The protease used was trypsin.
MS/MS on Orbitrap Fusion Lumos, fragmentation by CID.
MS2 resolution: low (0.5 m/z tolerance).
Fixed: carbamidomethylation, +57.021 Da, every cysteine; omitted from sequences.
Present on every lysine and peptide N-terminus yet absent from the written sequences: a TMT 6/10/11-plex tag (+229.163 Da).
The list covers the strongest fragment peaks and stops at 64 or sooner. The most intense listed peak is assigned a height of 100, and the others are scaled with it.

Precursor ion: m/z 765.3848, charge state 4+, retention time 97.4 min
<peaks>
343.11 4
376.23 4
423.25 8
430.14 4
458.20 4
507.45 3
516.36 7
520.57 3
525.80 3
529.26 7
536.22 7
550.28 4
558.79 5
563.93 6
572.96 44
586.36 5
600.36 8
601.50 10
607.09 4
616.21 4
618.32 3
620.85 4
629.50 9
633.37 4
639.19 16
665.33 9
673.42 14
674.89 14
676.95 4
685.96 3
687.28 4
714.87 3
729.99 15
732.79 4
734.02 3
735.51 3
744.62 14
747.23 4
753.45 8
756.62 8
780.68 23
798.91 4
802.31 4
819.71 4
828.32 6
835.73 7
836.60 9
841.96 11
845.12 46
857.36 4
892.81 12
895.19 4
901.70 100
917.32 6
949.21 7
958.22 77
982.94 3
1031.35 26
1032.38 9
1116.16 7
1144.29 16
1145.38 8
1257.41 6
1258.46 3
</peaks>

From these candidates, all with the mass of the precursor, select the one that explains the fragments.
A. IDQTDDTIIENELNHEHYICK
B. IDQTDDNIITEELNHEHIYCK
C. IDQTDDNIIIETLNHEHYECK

C, which is IDQTDDNIIIETLNHEHYECK. How many b and y ions does each candidate match? 14 for A, 22 for B and 33 for C.

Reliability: 99%
Ion assignments:
343.11 → b1
376.23 → y1
430.14 → a2
458.20 → b2
536.22 → y2
572.96 → b8 2+
586.36 → b3
601.50 → y12 3+
629.50 → b9 2+
639.19 → y13 3+
665.33 → y3
673.42 → y8 2+
685.96 → b10 2+
687.28 → b4
729.99 → y9 2+
744.62 → b17 3+
780.68 → y10 2+
802.31 → b5
828.32 → y4
841.96 → b19 3+
845.12 → y11 2+
857.36 → b13 2+
892.81 → y12-NH3 2+ or y12-H2O 2+
901.70 → y12 2+
917.32 → b6
958.22 → y13 2+
982.94 → b15 2+
1031.35 → b7
1032.38 → b7 13C
1116.16 → b17 2+
1144.29 → b8
1145.38 → b8 13C
1257.41 → b9
1258.46 → b9 13C